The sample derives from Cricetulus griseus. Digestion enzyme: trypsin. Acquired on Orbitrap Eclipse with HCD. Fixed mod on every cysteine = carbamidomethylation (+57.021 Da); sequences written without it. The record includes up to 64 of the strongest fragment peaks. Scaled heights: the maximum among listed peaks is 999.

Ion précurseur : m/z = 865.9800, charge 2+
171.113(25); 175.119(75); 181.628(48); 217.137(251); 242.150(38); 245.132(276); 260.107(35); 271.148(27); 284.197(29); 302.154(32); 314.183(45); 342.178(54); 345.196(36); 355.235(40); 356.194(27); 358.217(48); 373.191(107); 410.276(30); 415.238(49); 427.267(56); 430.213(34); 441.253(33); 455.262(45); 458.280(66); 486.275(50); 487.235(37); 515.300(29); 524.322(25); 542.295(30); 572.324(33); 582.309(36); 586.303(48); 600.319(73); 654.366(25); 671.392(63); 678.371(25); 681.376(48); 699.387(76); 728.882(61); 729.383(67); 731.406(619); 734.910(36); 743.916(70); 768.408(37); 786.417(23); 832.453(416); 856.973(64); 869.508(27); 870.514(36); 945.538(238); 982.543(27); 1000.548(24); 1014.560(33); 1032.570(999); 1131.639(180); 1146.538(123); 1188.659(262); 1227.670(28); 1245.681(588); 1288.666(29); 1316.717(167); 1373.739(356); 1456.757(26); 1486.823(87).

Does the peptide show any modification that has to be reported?
No.

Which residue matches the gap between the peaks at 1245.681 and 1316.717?
The spacing of 71.036 matches alanine (A), whose residue mass is 71.037.

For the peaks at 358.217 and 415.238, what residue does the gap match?
The spacing of 57.021 matches glycine (G), whose residue mass is 57.021.

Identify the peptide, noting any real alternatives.
MLLGAGGVSLTPSTSLAR
Est. probability: 99%
Other candidates: nothing close

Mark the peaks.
{"int(LG)": 171.113, "y1": 175.119, "a2": 217.137, "int(LGA)": 242.150, "b2": 245.132, "int(LLG)": 284.197, "int(LLGA)": 355.235, "b3": 358.217, "b4": 415.238, "a5": 458.280, "b5": 486.275, "a7": 572.324, "b7-H2O": 582.309, "b7": 600.319, "a8": 671.392, "y15-H2O^2": 678.371, "b8-H2O": 681.376, "b8": 699.387, "y7": 731.406, "y16-H2O^2": 734.910, "y16^2": 743.916, "b9-H2O": 768.408, "b9": 786.417, "y8": 832.453, "prec-H2O^2": 856.973, "y9": 945.538, "b11-H2O": 982.543, "b11": 1000.548, "y10-H2O": 1014.560, "y10": 1032.570, "y11": 1131.639, "y12": 1188.659, "y13-H2O": 1227.670, "y13": 1245.681, "y14": 1316.717, "y15": 1373.739, "y16": 1486.823}